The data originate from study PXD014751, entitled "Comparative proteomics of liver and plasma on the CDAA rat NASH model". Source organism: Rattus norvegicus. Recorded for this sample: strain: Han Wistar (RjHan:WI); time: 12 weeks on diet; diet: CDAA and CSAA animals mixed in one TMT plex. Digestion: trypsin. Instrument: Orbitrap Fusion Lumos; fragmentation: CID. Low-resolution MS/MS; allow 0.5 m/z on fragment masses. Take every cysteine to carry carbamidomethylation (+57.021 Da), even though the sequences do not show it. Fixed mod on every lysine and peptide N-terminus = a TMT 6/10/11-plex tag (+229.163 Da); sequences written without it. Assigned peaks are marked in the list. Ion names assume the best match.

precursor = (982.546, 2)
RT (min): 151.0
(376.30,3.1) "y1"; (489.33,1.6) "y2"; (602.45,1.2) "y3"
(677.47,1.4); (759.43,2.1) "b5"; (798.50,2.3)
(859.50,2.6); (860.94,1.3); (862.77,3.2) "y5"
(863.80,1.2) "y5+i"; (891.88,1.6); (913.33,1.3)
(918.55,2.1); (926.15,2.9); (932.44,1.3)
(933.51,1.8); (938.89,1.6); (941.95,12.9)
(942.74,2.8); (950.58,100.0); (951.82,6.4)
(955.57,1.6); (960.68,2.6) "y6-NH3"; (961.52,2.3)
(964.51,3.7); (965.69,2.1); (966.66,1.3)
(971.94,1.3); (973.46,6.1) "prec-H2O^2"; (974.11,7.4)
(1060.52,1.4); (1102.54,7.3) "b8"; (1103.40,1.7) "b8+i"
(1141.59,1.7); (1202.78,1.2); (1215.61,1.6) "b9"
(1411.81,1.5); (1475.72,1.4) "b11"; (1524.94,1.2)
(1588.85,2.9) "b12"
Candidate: NSNTLNNDIM[Oxidation]LIK (confidence 0.90)
Formula: C78[13C]8H148N20[15N]2O27S
Matched intensity: 18%
Cleavages seen: 6 of 12
From protein: Serine protease 1 (PRSS1, P00760)
Protein's organism: Bos taurus
Precursor neutral mass: 1963.077 Da
Residues the ladder does not order: N1-L5, N6-D8